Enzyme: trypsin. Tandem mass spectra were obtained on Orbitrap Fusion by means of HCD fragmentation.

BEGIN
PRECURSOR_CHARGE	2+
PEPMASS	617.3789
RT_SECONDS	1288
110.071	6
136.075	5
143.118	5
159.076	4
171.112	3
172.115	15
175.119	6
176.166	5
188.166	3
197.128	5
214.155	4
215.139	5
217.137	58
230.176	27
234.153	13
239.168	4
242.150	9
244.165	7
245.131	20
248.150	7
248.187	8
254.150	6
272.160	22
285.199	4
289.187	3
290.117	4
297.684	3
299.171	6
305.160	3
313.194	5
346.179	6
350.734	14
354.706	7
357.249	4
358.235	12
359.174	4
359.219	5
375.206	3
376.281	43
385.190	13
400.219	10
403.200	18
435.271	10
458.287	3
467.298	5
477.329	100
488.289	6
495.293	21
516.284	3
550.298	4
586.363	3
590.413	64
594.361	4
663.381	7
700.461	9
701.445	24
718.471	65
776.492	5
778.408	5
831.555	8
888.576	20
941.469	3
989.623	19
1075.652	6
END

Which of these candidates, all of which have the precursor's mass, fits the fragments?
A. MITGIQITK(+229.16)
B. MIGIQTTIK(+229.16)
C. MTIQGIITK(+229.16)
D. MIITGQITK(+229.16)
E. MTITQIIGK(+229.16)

It's A: MITGIQITK(+229.16). Series b and y, matched ions: 11 for A, 4 for B, 5 for C, 7 for D and 3 for E.

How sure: near certain
Annotated peaks: y1 376.28; y2 477.33; y3 590.41; y4 718.47; y5 831.56; y6 888.58; y7 989.62; b2 245.13; b3 346.18; b4 403.20; b5 516.28; y4-H2O 700.46; y4-NH3 701.45; y4-H2O^2 350.73; b4-H2O 385.19; a2 217.14; a4 375.21; a5 488.29; internal GI-CO 143.12; internal TG 159.08; internal GI 171.11; internal IT-H2O 197.13; internal IQ-CO 214.16; internal IT 215.14; internal IQ 242.15; internal ITG-H2O 254.15; internal ITG 272.16; internal GIQ 299.17; internal TGIQ 400.22